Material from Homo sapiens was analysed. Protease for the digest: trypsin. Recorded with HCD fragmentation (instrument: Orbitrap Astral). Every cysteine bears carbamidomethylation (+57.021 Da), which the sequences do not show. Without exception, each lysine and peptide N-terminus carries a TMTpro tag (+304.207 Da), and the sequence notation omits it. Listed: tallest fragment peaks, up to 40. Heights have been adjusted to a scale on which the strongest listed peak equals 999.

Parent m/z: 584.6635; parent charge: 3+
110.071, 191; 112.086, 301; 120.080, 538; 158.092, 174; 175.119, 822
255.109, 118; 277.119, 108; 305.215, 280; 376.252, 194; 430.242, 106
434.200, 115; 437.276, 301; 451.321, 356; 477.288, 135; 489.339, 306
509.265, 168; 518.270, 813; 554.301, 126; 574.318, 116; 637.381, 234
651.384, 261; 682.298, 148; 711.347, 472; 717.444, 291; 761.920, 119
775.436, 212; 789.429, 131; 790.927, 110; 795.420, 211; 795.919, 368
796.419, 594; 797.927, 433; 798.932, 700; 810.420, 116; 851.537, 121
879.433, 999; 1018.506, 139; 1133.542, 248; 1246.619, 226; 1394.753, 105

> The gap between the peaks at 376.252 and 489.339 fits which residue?
The interval measures 113.087 and matches leucine or isoleucine (L/I), residue mass 113.084.

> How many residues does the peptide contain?
A total of 12 residues.

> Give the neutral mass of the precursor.
The neutral mass is 1750.969 Da, from (m/z − 1.00728) × 3.

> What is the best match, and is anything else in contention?
ALIDRPAPYFER 99%

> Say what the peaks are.
  112.086 imm. R-NH3
  120.080 imm. F
  158.092 y1-NH3
  175.119 y1
  277.119 internal-FE
  305.215 whole tag
  376.252 b1
  434.200 y3-NH3
  437.276 b5(2+)
  477.288 b6-NH3(2+)
  489.339 b2
  509.265 y8-H2O(2+)
  518.270 y8(2+)
  651.384 b9(2+)
  711.347 y5
  717.444 b4
  789.429 b11(2+)
  879.433 y7
  1018.506 y8-NH3
  1133.542 y9-NH3
  1246.619 y10-NH3

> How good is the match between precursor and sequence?
Computed m/z 584.6636, giving -0.2 ppm error.

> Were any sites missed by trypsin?
Zero.

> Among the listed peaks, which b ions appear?
b1, b2, b4, b5, b9 and b11.